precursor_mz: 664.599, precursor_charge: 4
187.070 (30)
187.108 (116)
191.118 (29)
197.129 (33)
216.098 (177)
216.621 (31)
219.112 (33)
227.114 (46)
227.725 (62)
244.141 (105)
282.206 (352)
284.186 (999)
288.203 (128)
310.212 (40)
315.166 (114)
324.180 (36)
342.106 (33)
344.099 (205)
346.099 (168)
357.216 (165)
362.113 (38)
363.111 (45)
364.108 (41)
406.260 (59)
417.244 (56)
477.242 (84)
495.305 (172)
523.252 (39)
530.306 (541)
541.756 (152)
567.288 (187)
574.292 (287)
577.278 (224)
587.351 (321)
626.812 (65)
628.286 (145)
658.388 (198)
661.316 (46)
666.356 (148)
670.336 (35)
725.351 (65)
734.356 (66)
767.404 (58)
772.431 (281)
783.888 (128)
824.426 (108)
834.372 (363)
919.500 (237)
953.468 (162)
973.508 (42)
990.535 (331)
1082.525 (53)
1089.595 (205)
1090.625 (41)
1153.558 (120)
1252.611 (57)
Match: SRPPEVTGEEAVSQVVAFNAGLELR
Chance of being right: 0.99
Also possible: none in contention
PTMs: none | Bond coverage: 18 of 24 | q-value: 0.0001 | Protein match: DUF481 domain-containing protein (MXAN_6090, Q1CZE8) | Location: 142-166 | Residues whose order the peaks leave open: S1-R2, P3-E5, S13-Q14, G21-L22, L24-R25
Labelled peaks: 187.070 is GE internal | 187.108 is VS internal | 191.118 is AF-CO internal | 216.098 is SQ internal | 219.112 is AF internal | 227.114 is b2-NH3+ | 244.141 is b2+ | 288.203 is y2+ | 315.166 is VSQ internal | 417.244 is y3+ | 477.242 is b9++ | 541.756 is b10++ | 567.288 is b5+ | 577.278 is b11++ | 587.351 is y5+ | 626.812 is b12++ | 658.388 is y6+ | 661.316 is b13-H2O++ | 666.356 is b6+ | 725.351 is b14-H2O++ | 734.356 is b14++ | 767.404 is b7+ | 772.431 is y7+ | 783.888 is b15++ | 824.426 is b8+ | 919.500 is y8+ | 953.468 is b9+ | 973.508 is y9-NH3+ | 990.535 is y9+ | 1089.595 is y10+ | 1153.558 is b11+ | 1252.611 is b12+

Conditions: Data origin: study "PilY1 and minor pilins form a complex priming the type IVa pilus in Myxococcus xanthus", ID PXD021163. The origin of the sample is Myxococcus xanthus DK 1622. Recorded for this sample: strain: DK1622 derivative. For digestion, trypsin was used. The instrument in this experiment was Q Exactive.